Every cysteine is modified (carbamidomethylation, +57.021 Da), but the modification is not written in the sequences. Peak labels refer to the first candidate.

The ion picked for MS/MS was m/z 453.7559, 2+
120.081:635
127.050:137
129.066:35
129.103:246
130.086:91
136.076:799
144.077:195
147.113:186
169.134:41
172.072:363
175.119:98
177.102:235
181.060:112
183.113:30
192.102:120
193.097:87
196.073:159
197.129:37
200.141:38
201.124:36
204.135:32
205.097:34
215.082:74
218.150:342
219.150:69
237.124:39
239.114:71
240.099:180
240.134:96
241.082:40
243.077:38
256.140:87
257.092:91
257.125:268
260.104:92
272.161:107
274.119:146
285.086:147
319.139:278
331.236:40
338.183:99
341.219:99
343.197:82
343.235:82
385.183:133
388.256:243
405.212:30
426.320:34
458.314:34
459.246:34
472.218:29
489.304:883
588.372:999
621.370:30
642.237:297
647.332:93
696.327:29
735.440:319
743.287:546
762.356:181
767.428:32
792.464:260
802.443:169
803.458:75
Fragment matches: 147.113: y1, 218.150: y2, 331.236: y3, 388.256: y4, 489.304: y5, 588.372: y6, 735.440: y7, 792.464: y8, 172.072: b2, 319.139: b3, 129.103: y1-H2O, 130.086: y1-NH3, 200.141: y2-H2O, 201.124: y2-NH3, 144.077: a2, 177.102: GF-CO internal, 205.097: GF internal, 272.161: TGI internal, 343.197: TGIA internal, 405.212: GFVT internal, 120.081: F immonium
Matches:
#1 NGFVTGIAK: 99%
Formula: C41H67N11O12; Calculated monoisotopic mass: 905.4971 Da; Bonds covered: 8 of 8; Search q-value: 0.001

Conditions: The study's record names Spodoptera frugiperda and Trichoplusia ni. Sample details: strain: High Five; material: cells; extract: tryptic peptides, high pH reversed-phase prefractionated; method: MaxQuant Andromeda peak list, HCD FTMS. Digest: trypsin. Fragment peaks have been charge-reduced to 1+ wherever their charge could be determined.